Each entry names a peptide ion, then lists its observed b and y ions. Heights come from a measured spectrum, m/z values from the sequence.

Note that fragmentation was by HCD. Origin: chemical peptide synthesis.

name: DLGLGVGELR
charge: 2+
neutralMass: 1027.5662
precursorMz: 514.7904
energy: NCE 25
mz: [175.119, 229.118, 286.140, 288.203, 372.224, 399.224, 400.735, 417.246, 456.245, 457.277, 474.267, 555.314, 573.336, 630.357, 741.378, 743.441, 800.462]
intensity: [2, 21, 36, 6, 3, 12, 4, 3, 6, 3, 36, 5, 13, 100, 1, 13, 68]
ion: ["y1", "b2", "b3", "y2", "y7++", "b4", "y8++", "y3", "b5", "y9++", "y4", "b6", "y5", "y6", "b8", "y7", "y8"]

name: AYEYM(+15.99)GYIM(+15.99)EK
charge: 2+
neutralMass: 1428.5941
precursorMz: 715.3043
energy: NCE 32
mz: [147.113, 235.108, 276.155, 364.150, 423.191, 452.201, 527.214, 533.733, 536.275, 699.338, 756.360, 903.395, 1066.458, 1195.501]
intensity: [11, 100, 15, 35, 55, 9, 3, 10, 31, 11, 78, 34, 29, 16]
ion: ["y1", "b2", "y2", "b3", "y3", "y7++", "b4", "y8++", "y4", "y5", "y6", "y7", "y8", "y9"]

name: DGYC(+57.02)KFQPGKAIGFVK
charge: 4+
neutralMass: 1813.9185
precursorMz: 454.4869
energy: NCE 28
mz: [147.113, 173.056, 197.128, 246.181, 306.192, 336.119, 381.747, 386.160, 393.250, 397.901, 410.258, 440.599, 450.271, 458.784, 493.943, 496.150, 522.814, 548.297, 563.355, 567.304, 596.348, 634.392, 660.395, 740.411, 771.313, 819.509, 916.561]
intensity: [18, 7, 2, 4, 8, 4, 2, 2, 1, 1, 4, 7, 16, 100, 75, 2, 2, 35, 4, 23, 12, 12, 6, 4, 6, 4, 2]
ion: ["y1", "b2", "y3++", "y2", "y9+++", "b3", "y7++", "b6++", "y3", "y11+++", "y8++", "y12+++", "y4", "y9++", "y13+++", "b4", "y10++", "y14+++", "y5", "y15+++", "y11++", "y6", "y12++", "y13++", "b6", "y8", "y9"]

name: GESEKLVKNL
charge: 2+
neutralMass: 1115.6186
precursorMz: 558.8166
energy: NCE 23
mz: [132.102, 187.071, 246.145, 274.103, 357.747, 374.240, 403.146, 422.269, 436.248, 465.785, 473.308, 493.269, 530.306, 531.241, 586.392, 644.325, 714.487, 743.393, 843.530, 871.488, 930.562]
intensity: [3, 30, 76, 8, 1, 46, 11, 2, 15, 79, 18, 92, 9, 10, 18, 32, 16, 100, 7, 70, 26]
ion: ["y1", "b2", "y2", "b3", "y6++", "y3", "b4", "y7++", "b8++", "y8++", "y4", "b9++", "y9++", "b5", "y5", "b6", "y6", "b7", "y7", "b8", "y8"]

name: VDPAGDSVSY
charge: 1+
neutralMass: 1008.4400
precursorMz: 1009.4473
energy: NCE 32
mz: [182.081, 215.103, 269.113, 312.155, 383.193, 440.214, 555.241, 627.262, 642.273, 741.341, 795.352, 828.373]
intensity: [5, 9, 23, 18, 18, 27, 27, 5, 82, 59, 100, 9]
ion: ["y1", "b2", "y2", "b3", "b4", "b5", "b6", "y6", "b7", "b8", "y8", "b9"]

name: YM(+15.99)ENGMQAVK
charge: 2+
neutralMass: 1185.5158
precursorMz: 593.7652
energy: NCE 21
mz: [147.113, 246.181, 311.106, 317.218, 440.149, 445.277, 512.234, 554.192, 576.317, 611.213, 633.339, 742.253, 747.382, 870.312, 876.424, 941.349, 1040.418]
intensity: [23, 7, 50, 10, 12, 6, 29, 7, 2, 2, 14, 2, 24, 5, 100, 6, 16]
ion: ["y1", "y2", "b2", "y3", "b3", "y4", "y9++", "b4", "y5", "b5", "y6", "b6", "y7", "b7", "y8", "b8", "b9"]

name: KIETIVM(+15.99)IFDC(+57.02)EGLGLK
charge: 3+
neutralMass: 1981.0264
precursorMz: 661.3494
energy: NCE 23
mz: [147.113, 242.186, 260.197, 317.218, 342.718, 371.229, 388.702, 416.236, 430.302, 446.216, 472.277, 472.778, 487.324, 519.750, 546.312, 576.292, 585.361, 603.826, 616.366, 649.810, 683.841, 684.429, 699.344, 748.362, 776.397, 776.873, 806.410, 831.464, 861.926, 891.424, 918.468, 944.549, 1038.492, 1091.617, 1151.577, 1206.644, 1298.612]
intensity: [12, 1, 4, 16, 9, 5, 5, 100, 3, 10, 2, 25, 13, 34, 10, 16, 23, 5, 10, 22, 1, 48, 10, 2, 28, 3, 1, 66, 5, 100, 5, 50, 74, 4, 32, 4, 3]
ion: ["y1", "b2", "y2", "y3", "b6++", "b3", "y7++", "b7++", "y4", "y8++", "b4", "b8++", "y5", "y9++", "b9++", "y10++", "b5", "b10++", "y6", "y11++", "b11++", "b6", "y12++", "b12++", "y7", "b13++", "y14++", "b7", "b15++", "y8", "b16++", "b8", "y9", "b9", "y10", "b10", "y11"]

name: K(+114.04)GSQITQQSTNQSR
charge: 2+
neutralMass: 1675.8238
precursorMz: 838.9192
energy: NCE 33
mz: [175.119, 262.151, 300.167, 387.199, 504.252, 515.257, 605.300, 628.341, 692.332, 729.389, 820.391, 857.448, 948.449, 985.506, 1049.497, 1162.581, 1290.640, 1377.672, 1434.693]
intensity: [6, 7, 10, 8, 9, 11, 12, 30, 37, 9, 33, 6, 28, 9, 100, 34, 15, 14, 14]
ion: ["y1", "y2", "b2", "b3", "y4", "b4", "y5", "b5", "y6", "b6", "y7", "b7", "y8", "b8", "y9", "y10", "y11", "y12", "y13"]

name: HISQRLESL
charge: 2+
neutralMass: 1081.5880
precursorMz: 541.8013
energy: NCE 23
mz: [110.071, 132.102, 219.134, 251.150, 338.182, 348.177, 368.217, 432.738, 473.272, 617.362, 735.426, 745.420, 832.452, 864.469, 945.536]
intensity: [17, 9, 4, 68, 2, 2, 1, 22, 2, 1, 1, 3, 100, 3, 23]
ion: ["immonium H", "y1", "y2", "b2", "b3", "y3", "b6++", "b7++", "y8++", "y5", "b6", "y6", "y7", "b7", "y8"]

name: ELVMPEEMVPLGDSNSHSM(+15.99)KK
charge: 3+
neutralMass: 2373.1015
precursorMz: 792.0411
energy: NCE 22
mz: [243.134, 342.202, 473.243, 658.817, 708.351, 773.871, 838.393, 902.914, 934.441, 951.440, 1016.960, 1066.495, 1316.626]
intensity: [16, 23, 5, 7, 2, 4, 4, 3, 2, 100, 27, 14, 7]
ion: ["b2", "b3", "b4", "y12++", "y13++", "y14++", "y15++", "y16++", "y8", "y17++", "y18++", "y19++", "y12"]

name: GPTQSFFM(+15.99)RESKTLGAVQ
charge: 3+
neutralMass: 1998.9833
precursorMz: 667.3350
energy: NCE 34
mz: [147.076, 155.081, 246.145, 256.129, 374.203, 384.188, 471.220, 487.287, 544.807, 691.858, 706.835, 757.359, 765.393, 808.909, 842.412, 872.938, 877.930, 923.462, 1197.536]
intensity: [100, 36, 23, 17, 2, 5, 2, 2, 1, 3, 2, 2, 4, 8, 1, 3, 2, 4, 1]
ion: ["y1", "b2", "y2", "b3", "y4", "b4", "b5", "y5", "y10++", "y12++", "b12++", "b13++", "y13++", "y14++", "b15++", "y15++", "b16++", "y16++", "b10"]

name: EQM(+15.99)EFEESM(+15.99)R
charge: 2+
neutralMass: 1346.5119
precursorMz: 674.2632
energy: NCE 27
mz: [175.119, 258.108, 322.154, 405.144, 409.186, 534.186, 538.229, 545.713, 609.742, 667.272, 681.255, 814.340, 943.383, 1090.418]
intensity: [10, 23, 10, 9, 49, 3, 70, 40, 4, 100, 2, 86, 58, 33]
ion: ["y1", "b2", "y2", "b3", "y3", "b4", "y4", "y8++", "y9++", "y5", "b5", "y6", "y7", "y8"]